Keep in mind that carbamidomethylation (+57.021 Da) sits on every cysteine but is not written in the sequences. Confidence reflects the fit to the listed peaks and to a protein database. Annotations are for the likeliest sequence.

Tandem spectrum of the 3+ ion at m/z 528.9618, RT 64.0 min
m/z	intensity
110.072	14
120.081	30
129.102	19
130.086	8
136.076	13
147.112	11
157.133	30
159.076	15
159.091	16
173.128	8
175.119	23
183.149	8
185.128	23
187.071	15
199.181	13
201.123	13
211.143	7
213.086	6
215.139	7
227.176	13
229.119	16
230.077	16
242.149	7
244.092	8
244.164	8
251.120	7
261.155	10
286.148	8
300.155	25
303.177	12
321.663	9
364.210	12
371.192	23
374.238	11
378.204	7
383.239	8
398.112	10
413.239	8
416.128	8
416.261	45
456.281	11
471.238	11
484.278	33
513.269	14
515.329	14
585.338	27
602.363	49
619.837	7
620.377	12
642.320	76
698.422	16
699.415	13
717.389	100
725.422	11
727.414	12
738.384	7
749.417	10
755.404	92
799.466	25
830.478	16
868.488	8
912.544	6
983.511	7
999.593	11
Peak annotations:
y1 +R: 175.119
y2 +Q: 303.177
y3 +L: 416.261
y4 +V: 515.329
y5 +S: 602.363
y6 +D: 717.389
y7 +I: 830.478
b5: 642.320
b5++: 321.663
b6 +L: 755.404
b6++: 378.204
b7 +I: 868.488
b8 +D: 983.511
y2-NH3: 286.148
y5-NH3: 585.338
b6-NH3: 738.384
a6: 727.414
internal LI-CO: 199.181
internal ID-CO: 201.123
internal LI: 227.176
internal ID: 229.119
internal LQ: 242.149
Candidates, best first:
#1 QRIDELIDSVLQR (confident)
PTMs: none
Theoretical neutral mass: 1583.8631 Da
Matched intensity: 50%
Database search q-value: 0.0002
Organism: Psylliodes chrysocephalus
Neutral mass: 1583.864 Da
Residues whose order the peaks leave open: Q1-E5

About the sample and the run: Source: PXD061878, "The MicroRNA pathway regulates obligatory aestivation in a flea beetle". The sample is from Psylliodes chrysocephalus. Sample details: material: whole body, adult females (pool of 4). For digestion, trypsin was used. Fragmentation by HCD; spectra measured on Q Exactive.